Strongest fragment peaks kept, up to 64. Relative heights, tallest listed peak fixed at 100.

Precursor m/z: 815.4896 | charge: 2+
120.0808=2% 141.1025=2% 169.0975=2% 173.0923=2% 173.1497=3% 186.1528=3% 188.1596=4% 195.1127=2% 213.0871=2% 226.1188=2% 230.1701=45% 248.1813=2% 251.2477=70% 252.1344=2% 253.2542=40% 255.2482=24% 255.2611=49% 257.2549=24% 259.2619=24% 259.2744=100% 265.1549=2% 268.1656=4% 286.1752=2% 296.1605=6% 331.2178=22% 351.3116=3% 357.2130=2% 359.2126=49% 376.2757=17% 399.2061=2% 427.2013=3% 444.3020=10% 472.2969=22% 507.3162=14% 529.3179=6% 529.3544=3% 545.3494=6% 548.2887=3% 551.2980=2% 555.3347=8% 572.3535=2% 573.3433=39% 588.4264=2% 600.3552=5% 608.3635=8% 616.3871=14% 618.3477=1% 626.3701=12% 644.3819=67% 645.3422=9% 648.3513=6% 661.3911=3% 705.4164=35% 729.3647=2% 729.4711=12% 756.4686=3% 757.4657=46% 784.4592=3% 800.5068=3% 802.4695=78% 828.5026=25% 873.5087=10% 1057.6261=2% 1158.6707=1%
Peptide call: [TMT6plex]-EITALAPPTMK[TMT6plex] (99%)
Share of listed intensity explained: 59%
Cleavages seen: 10 of 10
Order not fixed by the main ion series: none
Matched peaks: y1 at 376.2757 | y2 at 507.3162 | y3 at 608.3635 | y4 at 705.4164 | y5 at 802.4695 | y6 at 873.5087 | y8 at 1057.6261 | y8^2+ at 529.3179 | y9 at 1158.6707 | b1 at 359.2126 | b2 at 472.2969 | b3 at 573.3433 | b4 at 644.3819 | b5 at 757.4657 | b6 at 828.5026 | y5-H2O at 784.4592 | b3-H2O at 555.3347 | b4-H2O at 626.3701 | a1 at 331.2178 | a2 at 444.3020 | a3 at 545.3494 | a4 at 616.3871 | a5 at 729.4711 | a6 at 800.5068 | internal AP-CO at 141.1025 | internal AP at 169.0975 | internal TA at 173.0923 | internal PP at 195.1127 | internal ITA-H2O at 268.1656 | internal ITA at 286.1752 | internal PPT at 296.1605 | internal TALA at 357.2130 | internal PPTM at 427.2013 | intact tag at 230.1701

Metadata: Sample species: Mytilus galloprovincialis. Mediterranean mussels were challenged with waterborne Vibrio splendidus for 24 hours and hemolymph proteomes were compared with unchallenged controls. Hemocytes and serum were analysed separately, each as a TMT 10-plex of 5 control and 5 infected pools, fractionated into 8 high-pH fractions. The sample: run type: fraction series; material: hemocytes; tmt mix: 5 control and 5 Vibrio splendidus infected pools; fraction: high pH fraction 6. Enzyme: trypsin. Instrument of acquisition: LTQ Orbitrap Elite.